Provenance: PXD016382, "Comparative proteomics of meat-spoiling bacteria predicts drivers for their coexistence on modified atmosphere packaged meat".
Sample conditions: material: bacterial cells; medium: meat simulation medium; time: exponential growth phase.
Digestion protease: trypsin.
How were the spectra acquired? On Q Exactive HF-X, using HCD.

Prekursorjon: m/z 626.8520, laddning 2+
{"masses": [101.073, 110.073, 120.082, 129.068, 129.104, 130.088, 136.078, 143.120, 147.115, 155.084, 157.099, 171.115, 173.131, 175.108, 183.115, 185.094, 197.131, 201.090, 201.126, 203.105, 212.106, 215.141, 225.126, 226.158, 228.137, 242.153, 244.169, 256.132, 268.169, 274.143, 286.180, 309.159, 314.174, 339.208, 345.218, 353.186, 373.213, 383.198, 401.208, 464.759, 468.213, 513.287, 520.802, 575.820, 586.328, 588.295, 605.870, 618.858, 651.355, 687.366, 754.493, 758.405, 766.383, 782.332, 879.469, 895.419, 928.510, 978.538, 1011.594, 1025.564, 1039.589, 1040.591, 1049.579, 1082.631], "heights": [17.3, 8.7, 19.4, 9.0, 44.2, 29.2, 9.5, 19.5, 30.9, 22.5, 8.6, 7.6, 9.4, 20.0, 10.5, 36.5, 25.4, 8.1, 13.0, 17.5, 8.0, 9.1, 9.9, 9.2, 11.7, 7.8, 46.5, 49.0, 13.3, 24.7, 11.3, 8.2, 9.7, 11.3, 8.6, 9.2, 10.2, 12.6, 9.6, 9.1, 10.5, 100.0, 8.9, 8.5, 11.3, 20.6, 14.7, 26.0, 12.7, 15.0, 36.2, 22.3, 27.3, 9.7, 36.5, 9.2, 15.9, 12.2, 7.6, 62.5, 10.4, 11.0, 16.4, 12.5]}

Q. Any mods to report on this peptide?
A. Modifications to report: none.

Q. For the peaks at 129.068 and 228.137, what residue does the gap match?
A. The peaks are 99.069 apart, matching valine (V) with residue mass 99.068.

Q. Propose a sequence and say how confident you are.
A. GAVPGLAVHFER (confidence 99%)

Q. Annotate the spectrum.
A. y4 at 588.295, y5 at 687.366, y6 at 758.405, y8 at 928.510, y8(2+) at 464.759, y9 at 1025.564, y9(2+) at 513.287, b2 at 129.068, b3 at 228.137, a2 at 101.073, int(GLA) at 242.153, int(AVP) at 268.169, int(PGLA) at 339.208, H immonium at 110.073, F immonium at 120.082
Probable co-eluting peptide: TTAVLDANFATK [z=2] - y1 at 147.115, b2 at 203.105, b3 at 274.143, b4 at 373.213, y6 at 651.355, y7 at 766.383, y8 at 879.469, y9 at 978.538, y10 at 1049.579